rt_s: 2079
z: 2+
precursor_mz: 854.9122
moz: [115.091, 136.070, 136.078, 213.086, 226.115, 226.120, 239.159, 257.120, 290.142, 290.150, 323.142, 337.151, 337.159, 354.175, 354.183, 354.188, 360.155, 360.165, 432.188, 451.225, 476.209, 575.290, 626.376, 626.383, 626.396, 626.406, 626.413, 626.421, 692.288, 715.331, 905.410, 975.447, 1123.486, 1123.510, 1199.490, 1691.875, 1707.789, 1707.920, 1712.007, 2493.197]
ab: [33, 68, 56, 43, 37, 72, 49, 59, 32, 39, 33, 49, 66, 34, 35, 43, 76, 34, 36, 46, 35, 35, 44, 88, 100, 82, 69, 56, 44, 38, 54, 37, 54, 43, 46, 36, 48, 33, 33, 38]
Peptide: IPDFIFANVSEADDR
Confidence in the match: 0.90
Modified residues: none
Molecular formula: C76H113N19O26
Calculated mass: 1707.8104 Da
Precursor mass error: -0.3 ppm
Matched intensity: 11%
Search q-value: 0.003
Protein match: C-X-C chemokine receptor type 4 (CXCR4, P61073)
Residues: 169-183
Interpreted peaks: 290.142 y2, 476.209 y4, 692.288 y6, 905.410 y8, 1123.510 y10

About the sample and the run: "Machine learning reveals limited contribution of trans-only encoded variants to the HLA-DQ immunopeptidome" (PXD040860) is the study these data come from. In terms of species, the sample is from Homo sapiens. Experimental condition: run type: fraction series; strain: IHW09031; material: HLA-homozygous B lymphoblastoid cells; medium: RPMI with 15% fetal bovine serum and sodium pyruvate; extract: HLA-DQ-bound peptides (SPVL3 antibody affinity eluate); fraction: RP-HPLC fraction 24. A protease was not used on the sample before the peptides were measured. Mass spectrometer: TripleTOF 5600.